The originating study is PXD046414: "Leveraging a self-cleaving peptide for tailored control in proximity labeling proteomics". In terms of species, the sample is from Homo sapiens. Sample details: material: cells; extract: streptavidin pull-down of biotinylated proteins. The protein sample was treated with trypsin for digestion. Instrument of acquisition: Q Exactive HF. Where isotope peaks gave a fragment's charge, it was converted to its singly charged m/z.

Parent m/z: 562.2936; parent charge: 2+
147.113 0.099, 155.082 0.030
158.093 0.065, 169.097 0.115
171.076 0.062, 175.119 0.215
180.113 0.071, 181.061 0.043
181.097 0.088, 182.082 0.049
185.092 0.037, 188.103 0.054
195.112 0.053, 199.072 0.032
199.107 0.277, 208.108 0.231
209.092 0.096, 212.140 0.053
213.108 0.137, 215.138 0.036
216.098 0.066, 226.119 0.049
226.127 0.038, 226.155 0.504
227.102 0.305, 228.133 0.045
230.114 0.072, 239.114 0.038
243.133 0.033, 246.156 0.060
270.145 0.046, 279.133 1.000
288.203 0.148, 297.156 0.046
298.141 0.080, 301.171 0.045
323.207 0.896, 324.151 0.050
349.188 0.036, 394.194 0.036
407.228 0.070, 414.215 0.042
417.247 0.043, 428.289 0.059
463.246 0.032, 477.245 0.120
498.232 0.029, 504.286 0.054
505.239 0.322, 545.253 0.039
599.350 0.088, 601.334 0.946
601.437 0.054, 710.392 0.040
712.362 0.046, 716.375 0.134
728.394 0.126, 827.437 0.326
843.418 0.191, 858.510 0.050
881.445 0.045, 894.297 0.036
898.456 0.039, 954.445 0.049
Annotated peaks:
y1	182.082
y2	279.133
y3	407.228
y4	504.286
y5	601.334
y5++	301.171
y7	827.437
y7++	414.215
y8	898.456
b2	226.119
b3	297.156
y6-H2O	712.362
y8-NH3	881.445
b2-H2O	208.108
b2-NH3	209.092
b5-H2O	505.239
b9-NH3++	463.246
internal PA	169.097
internal PP	195.112
internal PE-CO	199.107
internal PK	226.155
internal PE	227.102
internal APE	298.141
internal PPK	323.207
Leading candidate: QPAPEPPKPY, firm, 99%
Modified residues: none | Elemental formula: C53H78N12O15 | Mass error: +1.5 ppm | Intensity explained: 67% | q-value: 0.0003 | Protein match: Serine/arginine repetitive matrix protein 2 (SRRM2, Q9UQ35) | Residues: 162-171 | Taxon: Homo sapiens | Neutral mass: 1122.573 Da | Peptide ends: one end was not made by the enzyme | Residues the ladder does not order: Q1-P2, P4-E5